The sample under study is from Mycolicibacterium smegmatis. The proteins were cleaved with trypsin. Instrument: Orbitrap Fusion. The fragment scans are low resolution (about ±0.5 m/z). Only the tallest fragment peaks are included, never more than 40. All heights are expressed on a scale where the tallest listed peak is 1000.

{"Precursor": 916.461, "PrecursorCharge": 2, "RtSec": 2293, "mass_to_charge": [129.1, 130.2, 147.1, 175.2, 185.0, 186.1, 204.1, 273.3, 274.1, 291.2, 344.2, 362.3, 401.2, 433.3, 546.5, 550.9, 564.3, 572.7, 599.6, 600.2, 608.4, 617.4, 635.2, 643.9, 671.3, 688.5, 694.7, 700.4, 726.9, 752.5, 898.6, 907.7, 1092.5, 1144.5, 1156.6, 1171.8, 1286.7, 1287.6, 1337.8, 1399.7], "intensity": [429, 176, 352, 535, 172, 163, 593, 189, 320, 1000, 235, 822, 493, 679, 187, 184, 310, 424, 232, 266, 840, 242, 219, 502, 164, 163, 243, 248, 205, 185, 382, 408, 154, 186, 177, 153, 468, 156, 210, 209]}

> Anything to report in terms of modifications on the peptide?
No, none to report.

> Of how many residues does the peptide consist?
Its length is 19 residues.

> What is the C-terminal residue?
Lysine (K)

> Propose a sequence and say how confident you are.
SADLETDRANAAALAASGK
Conf.: 99%

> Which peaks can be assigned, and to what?
129.1 is y1-18, 147.1 is y1, 204.1 is y2, 273.3 is y3-18, 274.1 is b3, 291.2 is y3, 344.2 is y4-18, 362.3 is y4, 433.3 is y5, 546.5 is y6, 550.9 is y12^2, 572.7 is b11^2, 608.4 is y13^2 or b12^2, 617.4 is y7, 643.9 is b13^2, 671.3 is y8-17, 688.5 is y8, 700.4 is b14^2, 907.7 is p-18^2, 1144.5 is b11, 1286.7 is b13, 1287.6 is b13 13C, 1399.7 is b14

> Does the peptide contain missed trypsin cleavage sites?
1, namely after R8.

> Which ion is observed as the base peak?
The m/z 291.2 peak is y3, meaning the last 3 residues (SGK), charge 1+.